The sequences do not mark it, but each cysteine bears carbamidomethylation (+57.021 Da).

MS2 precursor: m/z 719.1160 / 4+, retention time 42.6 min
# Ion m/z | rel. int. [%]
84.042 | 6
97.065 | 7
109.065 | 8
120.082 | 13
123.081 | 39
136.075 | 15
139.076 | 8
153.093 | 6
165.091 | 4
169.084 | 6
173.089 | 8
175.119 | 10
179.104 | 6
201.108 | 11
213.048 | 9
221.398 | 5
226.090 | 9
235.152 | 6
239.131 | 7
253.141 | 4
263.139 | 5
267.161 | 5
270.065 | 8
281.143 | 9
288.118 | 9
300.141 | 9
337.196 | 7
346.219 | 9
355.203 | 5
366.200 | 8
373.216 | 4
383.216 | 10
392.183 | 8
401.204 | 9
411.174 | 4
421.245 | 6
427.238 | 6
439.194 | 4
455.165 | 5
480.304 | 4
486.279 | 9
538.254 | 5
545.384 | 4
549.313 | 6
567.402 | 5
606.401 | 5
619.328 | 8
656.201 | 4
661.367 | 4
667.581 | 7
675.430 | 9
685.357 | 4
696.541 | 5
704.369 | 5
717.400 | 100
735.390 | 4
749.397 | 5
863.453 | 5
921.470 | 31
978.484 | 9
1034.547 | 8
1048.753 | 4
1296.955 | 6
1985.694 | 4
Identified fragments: 120.082 immonium F | 136.075 immonium Y | 175.119 y1 | 263.139 b2 | 366.200 y6-H2O²⁺ | 392.183 b3 | 549.313 y4 | 749.397 y6 | 863.453 y7
Proposed sequence: VYELLGLLGEVHPSEM(ox)INNAENLFR
P(correct): 90%
Calculated mass: 2872.4429 Da
Precursor mass error: -2.8 ppm
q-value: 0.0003
Source protein: DNA-dependent protein kinase catalytic subunit (PRKDC, P78527)
Location: 174-198

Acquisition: The sample derives from Homo sapiens. Digestion was done with trypsin. The spectra were recorded with CID fragmentation.